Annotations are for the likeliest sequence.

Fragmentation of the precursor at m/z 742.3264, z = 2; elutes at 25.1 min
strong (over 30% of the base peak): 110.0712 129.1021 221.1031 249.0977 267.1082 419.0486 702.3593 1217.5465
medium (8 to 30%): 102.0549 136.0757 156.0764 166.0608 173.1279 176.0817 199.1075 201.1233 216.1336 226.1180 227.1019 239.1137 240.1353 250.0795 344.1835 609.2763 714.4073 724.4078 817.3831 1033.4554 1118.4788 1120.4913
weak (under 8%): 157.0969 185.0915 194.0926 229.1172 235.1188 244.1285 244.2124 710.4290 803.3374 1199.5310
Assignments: 344.1835 is y3 | 702.3593 is y6 | 817.3831 is y7 | 1033.4554 is y9 | 1120.4913 is y10 | 1217.5465 is y11 | 609.2763 is y11^2 | 267.1082 is b2 | 229.1172 is y2-H2O | 1199.5310 is y11-H2O | 249.0977 is b2-H2O | 102.0549 is a1 | 239.1137 is a2 | 157.0969 is internal PS-CO | 185.0915 is internal PS | 199.1075 is internal PE-CO | 227.1019 is internal PE | 235.1188 is internal HP | 110.0712 is Imm-H
Potential peptides:
* EHPSTDDMRAPEV [almost certain]
Theoretical neutral mass: 1482.6409 Da
Matched intensity: 54%
From protein: Uncharacterized protein LOC103524647 isoform X1 (LOC103524647, A0A1S3DUM4)
Protein positions: 49-61
Taxon: Diaphorina citri
Precursor neutral mass: 1482.638 Da

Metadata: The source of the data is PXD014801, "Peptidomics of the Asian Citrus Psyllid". Origin (species): Diaphorina citri. Note that the peptides were measured with no protease digestion. Spectrometer: Orbitrap Fusion Lumos.